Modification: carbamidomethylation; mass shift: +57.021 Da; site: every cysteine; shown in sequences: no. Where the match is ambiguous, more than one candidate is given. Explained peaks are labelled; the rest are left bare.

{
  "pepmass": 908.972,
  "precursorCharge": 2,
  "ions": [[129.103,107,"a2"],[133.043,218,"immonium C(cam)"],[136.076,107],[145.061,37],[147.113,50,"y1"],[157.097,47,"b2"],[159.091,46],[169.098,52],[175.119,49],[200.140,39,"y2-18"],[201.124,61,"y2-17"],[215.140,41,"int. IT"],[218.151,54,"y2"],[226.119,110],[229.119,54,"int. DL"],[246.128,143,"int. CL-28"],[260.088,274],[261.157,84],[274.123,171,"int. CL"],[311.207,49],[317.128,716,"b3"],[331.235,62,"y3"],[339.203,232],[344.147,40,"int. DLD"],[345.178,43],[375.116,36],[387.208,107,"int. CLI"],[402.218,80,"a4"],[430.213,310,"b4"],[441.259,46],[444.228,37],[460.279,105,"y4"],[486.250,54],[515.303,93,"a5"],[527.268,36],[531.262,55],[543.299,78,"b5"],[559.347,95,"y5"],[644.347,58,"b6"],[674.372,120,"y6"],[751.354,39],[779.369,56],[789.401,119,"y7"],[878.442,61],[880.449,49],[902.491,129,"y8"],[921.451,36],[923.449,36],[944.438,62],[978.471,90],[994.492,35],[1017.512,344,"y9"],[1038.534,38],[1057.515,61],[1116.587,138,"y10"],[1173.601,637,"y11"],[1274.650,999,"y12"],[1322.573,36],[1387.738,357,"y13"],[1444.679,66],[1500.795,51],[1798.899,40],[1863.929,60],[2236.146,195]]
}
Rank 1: GVCLITGVDLDDVELAK
How sure: high
Modified residues: only the fixed ones | Formula: C78H133N19O28S | Matched intensity: 70% | Cleavages seen: 15 of 16 | Residues the ladder does not order: G1-V2

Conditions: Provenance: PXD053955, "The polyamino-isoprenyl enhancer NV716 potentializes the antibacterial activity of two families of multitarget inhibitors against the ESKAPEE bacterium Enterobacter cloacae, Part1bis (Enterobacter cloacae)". Taxonomy: Enterobacter cloacae. Recorded for this sample: strain: ATCC 23355; material: cell lysate; extract: streptavidin enrichment of click-labelled proteins. Proteins were subjected to digestion with trypsin. Source instrument: Q Exactive Plus. Fragment m/z values are singly charged equivalents where a charge could be assigned, and as recorded otherwise.